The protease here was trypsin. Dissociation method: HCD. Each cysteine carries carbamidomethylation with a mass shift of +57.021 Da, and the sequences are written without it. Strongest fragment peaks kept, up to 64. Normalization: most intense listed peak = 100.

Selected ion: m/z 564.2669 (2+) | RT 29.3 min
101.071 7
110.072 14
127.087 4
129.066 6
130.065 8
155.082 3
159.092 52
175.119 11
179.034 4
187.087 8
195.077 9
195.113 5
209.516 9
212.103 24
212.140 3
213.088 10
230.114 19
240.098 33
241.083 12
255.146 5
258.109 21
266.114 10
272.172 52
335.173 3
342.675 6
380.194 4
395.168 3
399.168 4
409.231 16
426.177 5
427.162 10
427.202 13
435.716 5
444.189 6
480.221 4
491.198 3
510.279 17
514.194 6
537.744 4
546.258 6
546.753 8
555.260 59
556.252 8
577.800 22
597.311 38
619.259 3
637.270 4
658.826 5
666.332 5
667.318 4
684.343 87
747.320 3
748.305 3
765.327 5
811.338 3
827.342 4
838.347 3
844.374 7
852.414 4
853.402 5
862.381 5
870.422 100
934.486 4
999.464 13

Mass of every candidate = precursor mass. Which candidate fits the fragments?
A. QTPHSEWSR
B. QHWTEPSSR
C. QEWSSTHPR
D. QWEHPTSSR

C = QEWSSTHPR.

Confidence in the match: 99%
Fragment ions: 870.42 = y7+, 684.34 = y6+, 555.26 = p-H2O++, 159.09 = immonium W, 272.17 = y2+, 597.31 = y5+, 240.10 = b2-H2O+, 258.11 = b2+, 230.11 = a2+, 510.28 = y4+, 409.23 = y3+, 110.07 = immonium H, 427.20 = y7-NH3++, 999.46 = y8+, 241.08 = b2-NH3+, 175.12 = y1+, 427.16 = b3-NH3+, 101.07 = a1+, 342.68 = y6++, 514.19 = b4-NH3+, 444.19 = b3+, 853.40 = y7-NH3+, 426.18 = b3-H2O+, 255.15 = y2-NH3+, 666.33 = y6-H2O+, 435.72 = y7++, 852.41 = y7-H2O+, 667.32 = y6-NH3+, 838.35 = b7-H2O+